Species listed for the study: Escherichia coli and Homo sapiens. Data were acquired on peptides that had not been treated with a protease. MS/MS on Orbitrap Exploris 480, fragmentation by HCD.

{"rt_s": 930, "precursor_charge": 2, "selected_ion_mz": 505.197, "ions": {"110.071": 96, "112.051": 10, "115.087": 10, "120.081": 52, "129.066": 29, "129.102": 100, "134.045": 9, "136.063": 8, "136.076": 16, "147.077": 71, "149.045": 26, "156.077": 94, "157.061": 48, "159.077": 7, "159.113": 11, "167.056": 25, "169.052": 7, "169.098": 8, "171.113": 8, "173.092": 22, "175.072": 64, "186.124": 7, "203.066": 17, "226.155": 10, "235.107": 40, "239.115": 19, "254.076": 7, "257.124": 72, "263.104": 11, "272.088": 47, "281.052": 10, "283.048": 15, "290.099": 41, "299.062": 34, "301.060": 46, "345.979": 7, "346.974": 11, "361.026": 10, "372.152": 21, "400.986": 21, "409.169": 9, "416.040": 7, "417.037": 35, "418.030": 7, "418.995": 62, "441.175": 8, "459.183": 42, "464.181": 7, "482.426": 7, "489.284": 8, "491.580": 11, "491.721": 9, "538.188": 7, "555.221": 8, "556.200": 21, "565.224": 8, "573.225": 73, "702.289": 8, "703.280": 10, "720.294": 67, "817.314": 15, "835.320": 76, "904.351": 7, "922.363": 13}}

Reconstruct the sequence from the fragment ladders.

From precursor m/z 505.197 and charge 2+, the neutral mass comes to 1008.379 Da.

y series from the C-terminal end, starting value H2O + H+ (19.018):
y1 156.077: +137.059 = H
y2 257.124: +101.047 = T
y3 372.152: +115.028 = D
y4 459.183: +87.031 = S
y5 573.225: +114.042 = N
y6 720.294: +147.069 = F
y7 835.320: +115.026 = D
Remaining mass between the last y ion and MH+: 174.07 = maybe S + S

b series, read from the N-terminus, beginning at a proton (1.007):
b2 175.072: +174.065 = possibly A + C, or S + S (order not shown)
b3 290.099: +115.027 = D

From these steps alone: (174.065 Da)DFNSDTH.

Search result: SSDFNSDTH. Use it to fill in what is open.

174.065 Da is SS, whose residues add up to 174.064.
The whole peptide comes to 1008.378 Da, against 1008.379 measured.

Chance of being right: 0.99
Annotation:
* 110.07 = immonium H
* 120.08 = immonium F
* 147.08 = a2
* 156.08 = y1
* 157.06 = b2-H2O
* 175.07 = b2
* 203.07 = internal-SD
* 235.11 = internal-DF-CO
* 239.12 = y2-H2O
* 257.12 = y2
* 263.10 = internal-DF
* 272.09 = b3-H2O
* 290.10 = b3
* 372.15 = y3
* 441.18 = y4-H2O
* 459.18 = y4
* 464.18 = internal-SDFN
* 555.22 = y5-H2O
* 556.20 = y5-NH3
* 573.23 = y5
* 702.29 = y6-H2O
* 720.29 = y6
* 817.31 = y7-H2O
* 835.32 = y7
* 904.35 = y8-H2O